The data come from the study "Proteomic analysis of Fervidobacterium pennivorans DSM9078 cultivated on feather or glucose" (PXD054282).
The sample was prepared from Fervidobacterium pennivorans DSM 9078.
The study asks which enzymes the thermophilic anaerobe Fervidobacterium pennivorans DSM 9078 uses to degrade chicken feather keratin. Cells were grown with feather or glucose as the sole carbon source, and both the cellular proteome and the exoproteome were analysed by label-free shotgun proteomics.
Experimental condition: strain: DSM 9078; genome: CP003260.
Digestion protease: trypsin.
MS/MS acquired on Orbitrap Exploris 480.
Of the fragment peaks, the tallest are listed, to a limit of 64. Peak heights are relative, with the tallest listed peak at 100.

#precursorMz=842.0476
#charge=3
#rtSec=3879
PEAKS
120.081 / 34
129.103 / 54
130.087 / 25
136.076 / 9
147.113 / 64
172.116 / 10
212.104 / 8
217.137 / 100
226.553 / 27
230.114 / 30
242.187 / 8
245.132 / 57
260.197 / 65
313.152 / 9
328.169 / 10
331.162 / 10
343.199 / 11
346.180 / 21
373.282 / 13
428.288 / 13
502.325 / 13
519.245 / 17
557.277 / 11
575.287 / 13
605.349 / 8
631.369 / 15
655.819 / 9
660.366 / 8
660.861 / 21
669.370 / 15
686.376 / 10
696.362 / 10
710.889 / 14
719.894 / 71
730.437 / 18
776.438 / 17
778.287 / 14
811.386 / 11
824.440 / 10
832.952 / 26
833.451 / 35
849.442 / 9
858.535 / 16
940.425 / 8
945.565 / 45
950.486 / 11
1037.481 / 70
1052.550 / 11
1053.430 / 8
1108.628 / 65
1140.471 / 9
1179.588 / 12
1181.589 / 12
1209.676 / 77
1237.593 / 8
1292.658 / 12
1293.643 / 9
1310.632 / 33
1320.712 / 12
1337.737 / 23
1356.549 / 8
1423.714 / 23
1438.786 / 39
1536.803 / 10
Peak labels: y9 at 1037.48, y2 at 260.20, y1 at 147.11, y1-H2O at 129.10, F immonium at 120.08, y1-NH3 at 130.09, y9++ at 519.25, y7 at 811.39, y6 at 696.36, Y immonium at 136.08, b11 at 1140.47, y2-H2O at 242.19, y11 at 1237.59, y8 at 940.43, b13-H2O at 1356.55, b10 at 1053.43
Hits: {"KYDAGM[Oxidation]GQDASFSLPEDGTYDLK": "90%"}
Modified residues: oxidation on M6 | Molecular formula: C109H162N26O41S | Mass error: +3.9 ppm | Cleavages seen: 9 of 22 | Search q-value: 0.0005 | Source protein: Uncharacterized protein (Ferpe_1455, H9UDD1) | Position in protein: 212-234 | Protein's organism: Fervidobacterium pennivorans | Order not shown by the fragments: K1-A10, S13-L14, G18-D21